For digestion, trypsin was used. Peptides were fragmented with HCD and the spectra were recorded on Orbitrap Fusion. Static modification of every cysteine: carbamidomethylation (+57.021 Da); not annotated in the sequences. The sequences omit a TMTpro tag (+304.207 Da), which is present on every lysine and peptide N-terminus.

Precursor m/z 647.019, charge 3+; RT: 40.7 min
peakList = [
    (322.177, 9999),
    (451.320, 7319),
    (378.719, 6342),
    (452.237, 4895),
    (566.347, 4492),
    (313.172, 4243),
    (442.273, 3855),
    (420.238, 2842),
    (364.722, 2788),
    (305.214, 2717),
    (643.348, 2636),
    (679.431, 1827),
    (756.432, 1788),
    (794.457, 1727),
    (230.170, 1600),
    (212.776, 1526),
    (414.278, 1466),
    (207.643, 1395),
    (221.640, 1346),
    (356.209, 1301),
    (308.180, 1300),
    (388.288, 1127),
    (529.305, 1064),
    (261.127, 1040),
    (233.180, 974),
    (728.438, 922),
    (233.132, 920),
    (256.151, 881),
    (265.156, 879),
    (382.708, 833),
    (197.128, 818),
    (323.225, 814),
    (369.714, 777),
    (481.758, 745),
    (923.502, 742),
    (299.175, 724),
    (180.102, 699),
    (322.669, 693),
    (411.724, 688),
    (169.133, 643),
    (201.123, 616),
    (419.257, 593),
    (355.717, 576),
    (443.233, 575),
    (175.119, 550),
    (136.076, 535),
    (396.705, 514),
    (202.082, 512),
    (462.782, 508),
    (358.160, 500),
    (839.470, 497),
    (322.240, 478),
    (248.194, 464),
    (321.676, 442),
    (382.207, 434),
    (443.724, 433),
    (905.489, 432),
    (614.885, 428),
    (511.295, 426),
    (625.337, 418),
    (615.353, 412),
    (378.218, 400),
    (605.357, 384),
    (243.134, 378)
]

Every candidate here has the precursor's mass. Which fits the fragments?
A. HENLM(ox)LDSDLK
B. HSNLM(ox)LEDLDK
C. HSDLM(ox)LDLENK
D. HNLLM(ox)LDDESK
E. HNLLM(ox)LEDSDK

Answer: B
Matches among the b and y ions: 4 for A, 14 for B, 6 for C, 3 for D and 4 for E.

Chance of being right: 99%
Annotation:
202.082  internal-SN
221.640  b1²⁺
233.132  internal-LM(ox)-CO
243.134  internal-LE
256.151  b2-H2O²⁺
261.127  internal-LM(ox)
265.156  b2²⁺
305.214  tag ion
313.172  b3-H2O²⁺
322.177  b3²⁺
358.160  internal-LED
369.714  b4-H2O²⁺
378.719  b4²⁺
414.278  a1
442.273  b1
443.233  b5-H2O²⁺
443.724  b5-NH3²⁺
451.320  y1
452.237  b5²⁺
511.295  b2-H2O
529.305  b2
566.347  y2
615.353  a3
625.337  b3-H2O
643.348  b3
679.431  y3
728.438  a4
756.432  b4
794.457  y4
839.470  b5-CH4SO
905.489  y5-H2O
923.502  y5